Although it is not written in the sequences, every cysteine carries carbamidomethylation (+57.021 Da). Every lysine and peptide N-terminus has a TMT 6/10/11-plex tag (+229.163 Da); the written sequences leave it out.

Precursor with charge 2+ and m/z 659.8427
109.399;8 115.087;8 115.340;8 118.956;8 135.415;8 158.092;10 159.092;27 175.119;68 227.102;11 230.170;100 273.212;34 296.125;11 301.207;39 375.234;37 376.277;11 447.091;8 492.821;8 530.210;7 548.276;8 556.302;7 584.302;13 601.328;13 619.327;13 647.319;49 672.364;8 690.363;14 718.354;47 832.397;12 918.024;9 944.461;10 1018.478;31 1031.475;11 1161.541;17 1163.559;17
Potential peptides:
  AWCAPESLR - 99%
Elemental formula: C55[13C]4H92N15[15N]O16S | Precursor mass error: +0.5 ppm | Intensity explained: 79% | Bond coverage: 7 of 8 | Species: Homo sapiens | Termini: one end was not made by the enzyme | Order not fixed by the main ion series: P5-E6
Assignments: 158.092 y1-NH3+; 159.092 imm W; 175.119 y1+; 227.102 int. PE; 230.170 whole tag; 273.212 a1+; 301.207 b1+; 375.234 y3+; 584.302 y5-NH3+; 601.328 y5+; 619.327 a3+; 647.319 b3+; 672.364 y6+; 690.363 a4+; 718.354 b4+; 832.397 y7+; 944.461 b6+; 1018.478 y8+; 1031.475 b7+

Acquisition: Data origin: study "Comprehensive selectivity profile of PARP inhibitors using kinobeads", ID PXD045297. This sample is of Homo sapiens origin. Recorded for this sample: material: lysate mix of HEK293, K-562, HepG2 cells and placenta; method: kinobeads pull-down, TMT labelled. Protein digestion was performed with trypsin.